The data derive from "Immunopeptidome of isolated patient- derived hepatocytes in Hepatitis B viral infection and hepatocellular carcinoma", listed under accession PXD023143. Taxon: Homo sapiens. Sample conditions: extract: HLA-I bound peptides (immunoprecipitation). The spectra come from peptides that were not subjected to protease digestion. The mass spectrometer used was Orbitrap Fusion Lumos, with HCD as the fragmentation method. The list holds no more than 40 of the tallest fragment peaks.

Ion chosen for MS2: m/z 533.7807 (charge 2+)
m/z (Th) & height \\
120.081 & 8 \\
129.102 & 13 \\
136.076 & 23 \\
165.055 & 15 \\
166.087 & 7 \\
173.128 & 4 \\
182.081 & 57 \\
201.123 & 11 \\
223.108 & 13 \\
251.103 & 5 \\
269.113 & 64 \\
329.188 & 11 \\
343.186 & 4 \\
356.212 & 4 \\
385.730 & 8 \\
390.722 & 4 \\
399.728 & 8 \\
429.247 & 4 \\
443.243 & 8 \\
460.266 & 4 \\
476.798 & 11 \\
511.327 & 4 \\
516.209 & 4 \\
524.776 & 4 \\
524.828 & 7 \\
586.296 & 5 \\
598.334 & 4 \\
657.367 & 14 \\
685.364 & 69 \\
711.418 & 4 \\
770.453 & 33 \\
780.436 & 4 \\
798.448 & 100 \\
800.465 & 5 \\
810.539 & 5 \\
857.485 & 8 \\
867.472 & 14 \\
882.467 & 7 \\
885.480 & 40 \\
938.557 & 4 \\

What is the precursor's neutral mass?
A neutral mass of 1065.547 Da follows from (m/z − 1.00728) × 2.

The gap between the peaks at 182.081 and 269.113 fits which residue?
The distance between the peaks is 87.032, which fits the residue mass of serine (S), 87.032.

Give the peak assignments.
Imm-Y: 136.076
internal LS-CO: 173.128
y1: 182.081
internal LS: 201.123
y2-H2O: 251.103
y2: 269.113
b7++: 343.186
b8-H2O++: 390.722
b8++: 399.728
b9++: 443.243
precursor-H2O++: 524.776
b6: 586.296
internal PTRSGV: 598.334
a7: 657.367
b7: 685.364
a8: 770.453
b8-H2O: 780.436
b8: 798.448
a9: 857.485
b9-H2O: 867.472
y8: 882.467
b9: 885.480

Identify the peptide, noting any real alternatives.
  SPTRSGVLSY - 0.99

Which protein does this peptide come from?
Lipid transferase CIDEB (CIDEB, Q9UHD4), residues 109 to 118.